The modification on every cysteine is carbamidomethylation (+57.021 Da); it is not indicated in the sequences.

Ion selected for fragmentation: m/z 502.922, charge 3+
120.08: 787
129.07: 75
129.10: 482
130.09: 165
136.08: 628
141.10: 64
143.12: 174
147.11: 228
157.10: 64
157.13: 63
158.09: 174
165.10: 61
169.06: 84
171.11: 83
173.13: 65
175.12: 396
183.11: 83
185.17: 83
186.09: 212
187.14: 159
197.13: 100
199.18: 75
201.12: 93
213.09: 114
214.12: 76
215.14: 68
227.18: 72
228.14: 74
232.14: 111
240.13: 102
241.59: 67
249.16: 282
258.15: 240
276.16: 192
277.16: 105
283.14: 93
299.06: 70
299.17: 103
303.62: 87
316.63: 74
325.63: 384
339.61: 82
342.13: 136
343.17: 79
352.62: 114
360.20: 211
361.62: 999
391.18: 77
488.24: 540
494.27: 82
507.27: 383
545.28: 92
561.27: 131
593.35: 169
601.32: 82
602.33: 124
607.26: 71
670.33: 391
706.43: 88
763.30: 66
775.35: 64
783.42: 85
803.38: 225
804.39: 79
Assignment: KADM(ox)VMTLIPDEK 0.70 / KADMVM(ox)TLIPDEK 0.30
Observed mass: 1505.744 Da
Peak labels for the leading candidate: 129.10 [y1-18]; 130.09 [y1-17]; 147.11 [y1]; 183.11 [b2-17]; 258.15 [y2-18]; 276.16 [y2]; 391.18 [y3]; 488.24 [y4]; 561.27 [b5]; 601.32 [y5]; 775.35 [b7-18]

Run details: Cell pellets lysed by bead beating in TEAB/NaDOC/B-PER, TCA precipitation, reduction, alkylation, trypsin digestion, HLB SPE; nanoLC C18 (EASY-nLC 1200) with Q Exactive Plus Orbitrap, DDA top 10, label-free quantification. The sample: organism: Clostridium kluyveri-dominated enrichment culture; material: cell pellet; medium: mineral medium. Proteins were digested with trypsin. Fragmentation was carried out by HCD.